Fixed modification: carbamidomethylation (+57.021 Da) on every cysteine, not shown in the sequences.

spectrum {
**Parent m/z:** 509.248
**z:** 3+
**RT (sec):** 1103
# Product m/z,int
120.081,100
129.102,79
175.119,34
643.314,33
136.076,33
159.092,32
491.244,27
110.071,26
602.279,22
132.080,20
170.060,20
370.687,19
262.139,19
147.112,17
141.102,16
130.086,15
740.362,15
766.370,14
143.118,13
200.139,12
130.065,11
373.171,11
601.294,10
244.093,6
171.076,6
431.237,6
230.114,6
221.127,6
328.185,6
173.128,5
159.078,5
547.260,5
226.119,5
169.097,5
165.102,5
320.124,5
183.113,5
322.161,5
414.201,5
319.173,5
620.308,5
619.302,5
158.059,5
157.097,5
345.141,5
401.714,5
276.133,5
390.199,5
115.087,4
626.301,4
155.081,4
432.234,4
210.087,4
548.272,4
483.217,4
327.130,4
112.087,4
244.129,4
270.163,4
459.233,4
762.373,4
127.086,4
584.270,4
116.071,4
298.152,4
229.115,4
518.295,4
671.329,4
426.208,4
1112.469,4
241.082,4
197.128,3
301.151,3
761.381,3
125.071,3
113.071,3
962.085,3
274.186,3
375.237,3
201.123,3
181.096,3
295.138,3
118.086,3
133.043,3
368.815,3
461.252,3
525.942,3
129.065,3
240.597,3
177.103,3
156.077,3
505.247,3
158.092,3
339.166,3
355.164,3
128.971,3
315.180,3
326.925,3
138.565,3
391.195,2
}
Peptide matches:
* WKQESTFQTQDK (99%)
Elemental formula: C67H100N18O23 | Protein match: Uncharacterized protein (PTTT1_LOCUS22730, A0A8J9TCM6) | Organism: Phaeodactylum tricornutum | Order taken from the database: W1-K2, Q3-T6
Assignments: 120.081 imm. F, 129.102 y1-18, 130.086 y1-17, 147.112 y1, 158.092 b2^2+, 159.092 imm. W, 244.129 y2-18, 262.139 y2, 298.152 b2-17, 301.151 y5-18^2+, 315.180 b2, 327.130 internal QES-18, 345.141 internal QES, 373.171 y3-17, 390.199 y3, 426.208 b3-17, 491.244 y4, 601.294 y5-18, 602.279 y5-17, 619.302 y5, 766.370 y6

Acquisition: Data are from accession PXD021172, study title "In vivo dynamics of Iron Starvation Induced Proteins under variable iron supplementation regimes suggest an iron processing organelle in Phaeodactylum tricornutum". Organism(s): Phaeodactylum tricornutum. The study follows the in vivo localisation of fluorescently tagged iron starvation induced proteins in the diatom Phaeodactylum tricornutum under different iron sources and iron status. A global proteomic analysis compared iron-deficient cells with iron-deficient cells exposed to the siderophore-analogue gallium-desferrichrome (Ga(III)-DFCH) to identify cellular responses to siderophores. The sample: material: cells. The peptides come from proteins digested with trypsin. MS used: Q Exactive Plus.